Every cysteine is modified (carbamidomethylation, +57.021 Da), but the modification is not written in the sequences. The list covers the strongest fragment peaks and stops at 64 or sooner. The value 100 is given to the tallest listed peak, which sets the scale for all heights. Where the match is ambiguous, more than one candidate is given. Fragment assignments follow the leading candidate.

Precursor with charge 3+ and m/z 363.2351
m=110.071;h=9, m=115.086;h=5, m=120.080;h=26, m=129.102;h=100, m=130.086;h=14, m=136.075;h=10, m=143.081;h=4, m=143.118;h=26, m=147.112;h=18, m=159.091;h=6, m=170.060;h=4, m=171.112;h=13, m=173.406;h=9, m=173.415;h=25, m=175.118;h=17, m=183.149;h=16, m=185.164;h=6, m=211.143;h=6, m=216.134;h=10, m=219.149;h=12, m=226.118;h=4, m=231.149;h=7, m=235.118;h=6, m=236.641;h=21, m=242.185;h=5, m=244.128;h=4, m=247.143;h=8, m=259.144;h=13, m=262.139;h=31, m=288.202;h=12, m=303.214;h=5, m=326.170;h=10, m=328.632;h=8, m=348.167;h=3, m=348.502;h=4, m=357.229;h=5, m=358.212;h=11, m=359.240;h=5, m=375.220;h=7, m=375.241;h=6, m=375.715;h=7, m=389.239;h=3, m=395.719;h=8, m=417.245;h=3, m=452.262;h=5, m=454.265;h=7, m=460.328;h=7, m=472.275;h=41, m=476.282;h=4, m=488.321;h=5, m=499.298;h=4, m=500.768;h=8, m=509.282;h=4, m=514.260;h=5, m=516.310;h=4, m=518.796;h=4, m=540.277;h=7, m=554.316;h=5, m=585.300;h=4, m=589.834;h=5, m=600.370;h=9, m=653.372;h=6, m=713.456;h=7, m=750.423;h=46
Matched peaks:
147.11 y(1) +K
262.14 y(2) +D
375.22 y(3) +I
472.28 y(4) +P
236.64 y(4)++
600.37 y(5) +K
713.46 y(6) +I
357.23 y(6)++
375.24 b(3) +KFV
488.32 b(4) +I
129.10 y(1)-H2O
130.09 y(1)-NH3
244.13 y(2)-H2O
454.27 y(4)-H2O
259.14 b(2)-NH3
358.21 b(3)-NH3
460.33 a(4)
326.17 PID internal
120.08 immonium F
Sequence: KFVIKPIDK
Confidence: very high
Precursor error: +3.1 ppm; Matched intensity: 48%; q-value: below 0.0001; Neutral mass: 1086.683 Da

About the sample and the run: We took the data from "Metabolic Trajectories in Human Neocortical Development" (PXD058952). The biological source of the sample is Homo sapiens. The sample was digested using trypsin. MS2 spectra: HCD, acquired on Orbitrap Fusion.